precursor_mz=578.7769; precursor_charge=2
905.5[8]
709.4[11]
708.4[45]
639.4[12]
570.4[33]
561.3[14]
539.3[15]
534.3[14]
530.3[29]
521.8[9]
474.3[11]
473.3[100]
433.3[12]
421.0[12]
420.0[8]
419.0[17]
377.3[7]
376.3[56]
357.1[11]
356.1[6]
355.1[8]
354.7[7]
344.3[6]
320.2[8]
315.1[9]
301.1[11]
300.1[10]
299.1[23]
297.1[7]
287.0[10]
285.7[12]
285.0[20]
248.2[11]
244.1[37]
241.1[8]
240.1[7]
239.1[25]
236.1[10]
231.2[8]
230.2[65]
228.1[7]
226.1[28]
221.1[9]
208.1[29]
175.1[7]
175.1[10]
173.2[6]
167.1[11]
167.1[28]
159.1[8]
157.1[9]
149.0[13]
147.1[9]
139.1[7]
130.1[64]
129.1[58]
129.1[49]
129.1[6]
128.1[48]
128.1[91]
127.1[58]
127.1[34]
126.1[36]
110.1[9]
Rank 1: KTNEPKMT(ph)K - 0.80 / KT(ph)NEPKMTK - 0.10
The site of the modification is ambiguous.
Peak labels (first sequence):
- y1, 147.1
- b2 or y2-H3PO4, 230.2
- b3, 344.3
- b4, 473.3
- b4 M+1, 474.3

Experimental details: Species sampled: Mus musculus. The study examines signaling changes underlying beta-cell dysfunction in obese diabetic db/db mice and their recovery toward a normal phenotype when moved from a hyperglycemic to a euglycemic environment. Pancreatic islets from db/db and wild-type mice were profiled by TMT-based quantitative phosphoproteomics and sialylated N-glycopeptide proteomics. MS2 resolution: low (0.5 m/z tolerance).